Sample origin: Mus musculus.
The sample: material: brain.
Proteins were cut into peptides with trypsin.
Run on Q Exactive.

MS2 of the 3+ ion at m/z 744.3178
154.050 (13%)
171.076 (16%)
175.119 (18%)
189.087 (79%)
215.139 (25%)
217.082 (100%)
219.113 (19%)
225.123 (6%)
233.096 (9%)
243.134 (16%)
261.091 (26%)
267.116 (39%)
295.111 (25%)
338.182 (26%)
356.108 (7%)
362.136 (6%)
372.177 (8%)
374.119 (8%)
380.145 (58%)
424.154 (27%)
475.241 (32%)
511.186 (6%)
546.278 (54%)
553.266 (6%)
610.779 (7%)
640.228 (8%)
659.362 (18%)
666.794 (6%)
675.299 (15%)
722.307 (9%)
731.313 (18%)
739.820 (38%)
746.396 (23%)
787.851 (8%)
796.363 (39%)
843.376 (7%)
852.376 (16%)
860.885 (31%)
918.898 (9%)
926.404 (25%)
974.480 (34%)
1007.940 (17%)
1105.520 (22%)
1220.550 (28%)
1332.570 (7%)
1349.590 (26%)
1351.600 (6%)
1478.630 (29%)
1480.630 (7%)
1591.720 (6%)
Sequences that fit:
#1 SEYMEIEEDMNNSIAHYR, 99%
PTMs: none; Chemical formula: C93H139N25O35S2; Explained intensity: 92%; Bonds covered: 15 of 17; Protein match: Potassium voltage-gated channel subfamily A member 1 (Kcna1, P16388); Protein positions: 452-469; Organism: Mus musculus; Residues whose order the peaks leave open: S1-E2
Annotation: 175.119 -> y1 | 338.182 -> y2 | 475.241 -> y3 | 546.278 -> y4 | 659.362 -> y5 | 746.396 -> y6 | 974.480 -> y8 | 1105.520 -> y9 | 553.266 -> y9^2+ | 1220.550 -> y10 | 610.779 -> y10^2+ | 1349.590 -> y11 | 675.299 -> y11^2+ | 1478.630 -> y12 | 739.820 -> y12^2+ | 1591.720 -> y13 | 796.363 -> y13^2+ | 860.885 -> y14^2+ | 926.404 -> y15^2+ | 1007.940 -> y16^2+ | 217.082 -> b2 | 380.145 -> b3 | 511.186 -> b4 | 640.228 -> b5 | 1332.570 -> y11-NH3 | 731.313 -> y12-NH3^2+ | 787.851 -> y13-NH3^2+ | 852.376 -> y14-NH3^2+ | 362.136 -> b3-H2O | 189.087 -> a2 | 215.139 -> internal EI-CO | 225.123 -> internal EI-H2O | 233.096 -> internal ME-CO | 243.134 -> internal EI | 261.091 -> internal ME | 267.116 -> internal YM-CO | 295.111 -> internal YM | 356.108 -> internal EED-H2O | 372.177 -> internal EIE | 374.119 -> internal EED | 424.154 -> internal EYM